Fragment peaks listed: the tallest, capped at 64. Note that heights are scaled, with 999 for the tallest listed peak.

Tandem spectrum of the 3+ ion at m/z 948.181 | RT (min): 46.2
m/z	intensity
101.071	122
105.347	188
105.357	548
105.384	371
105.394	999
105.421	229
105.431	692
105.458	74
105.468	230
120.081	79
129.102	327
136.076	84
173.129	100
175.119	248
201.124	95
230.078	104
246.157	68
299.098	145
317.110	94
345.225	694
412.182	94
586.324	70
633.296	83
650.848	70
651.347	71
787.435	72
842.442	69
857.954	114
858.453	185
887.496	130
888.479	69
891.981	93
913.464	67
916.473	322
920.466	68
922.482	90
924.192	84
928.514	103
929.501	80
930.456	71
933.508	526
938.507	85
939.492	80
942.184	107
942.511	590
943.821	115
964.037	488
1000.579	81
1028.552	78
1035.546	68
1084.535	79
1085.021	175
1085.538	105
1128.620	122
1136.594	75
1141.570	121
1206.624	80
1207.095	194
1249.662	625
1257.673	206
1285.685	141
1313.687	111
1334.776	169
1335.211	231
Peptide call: TVTIRSEEVREALTEQLNTIVDAVR 99%
PTMs: none
Chemical formula: C120H208N36O43
Calculated mass: 2841.5196 Da
Explained intensity: 39%
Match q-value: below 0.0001
Protein's organism: Akkermansia muciniphila
Neutral mass: 2841.521 Da
Assignments:
101.071	122	imm(Q)
105.347	188	?
105.357	548	?
105.384	371	?
105.394	999	?
105.421	229	?
105.431	692	?
105.458	74	?
105.468	230	?
120.081	79	?
129.102	327	?
136.076	84	?
173.129	100	a2
175.119	248	y1
201.124	95	b2
230.078	104	?
246.157	68	?
299.098	145	?
317.110	94	?
345.225	694	y3
412.182	94	?
586.324	70	b10^2
633.296	83	?
650.848	70	b11^2
651.347	71	b11^2+i
787.435	72	b7
842.442	69	?
857.954	114	b15^2
858.453	185	b15^2+i
887.496	130	y8
888.479	69	a8
891.981	93	?
913.464	67	b16-NH3^2
916.473	322	b8
920.466	68	?
922.482	90	?
924.192	84	?
928.514	103	?
929.501	80	?
930.456	71	?
933.508	526	?
938.507	85	?
939.492	80	?
942.184	107	prec-H2O^3
942.511	590	prec-NH3^3
943.821	115	?
964.037	488	y17^2
1000.579	81	y9
1028.552	78	y18^2
1035.546	68	b18^2
1084.535	79	?
1085.021	175	?
1085.538	105	?
1128.620	122	?
1136.594	75	y20^2
1141.570	121	?
1206.624	80	?
1207.095	194	?
1249.662	625	b22^2
1257.673	206	y11
1285.685	141	?
1313.687	111	?
1334.776	169	?
1335.211	231	?

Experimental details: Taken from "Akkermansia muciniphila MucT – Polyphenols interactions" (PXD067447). This one is from Akkermansia muciniphila ATCC BAA-835. Conditions of this sample: strain: MucT (ATCC BAA-835); material: cells; medium: basal medium; treatment: vehicle control; time: 12 h. enzyme=trypsin. For these measurements the instrument was Orbitrap Exploris 480 and fragmentation was done by HCD.